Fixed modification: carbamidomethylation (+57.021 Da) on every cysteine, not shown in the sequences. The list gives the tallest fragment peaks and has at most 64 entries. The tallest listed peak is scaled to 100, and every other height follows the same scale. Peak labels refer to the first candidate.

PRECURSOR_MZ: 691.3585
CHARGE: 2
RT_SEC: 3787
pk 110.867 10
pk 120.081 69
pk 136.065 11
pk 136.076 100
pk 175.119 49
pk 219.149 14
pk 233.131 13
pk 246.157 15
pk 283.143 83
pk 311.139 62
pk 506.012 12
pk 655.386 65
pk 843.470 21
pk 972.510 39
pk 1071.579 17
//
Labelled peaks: y1 +R 175.119, y2 +A 246.157, y7 655.386, y9 +ST 843.470, y10 +E 972.510, y11 +V 1071.579, b2 +YF 311.139, a2 283.143, immonium F 120.081, immonium Y 136.076
Possible identities:
1. YFVESTPGIAAAR: 0.99
PTMs: none; Elemental formula: C63H96N16O19; Cleavages seen: 6 of 12; Neutral mass: 1380.702 Da

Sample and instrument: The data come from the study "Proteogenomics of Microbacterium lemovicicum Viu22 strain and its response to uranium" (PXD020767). Sample origin: Microbacterium sp. LEw-1055. The sample: strain: Viu22. enzyme=trypsin. Instrument for these spectra: Q Exactive HF.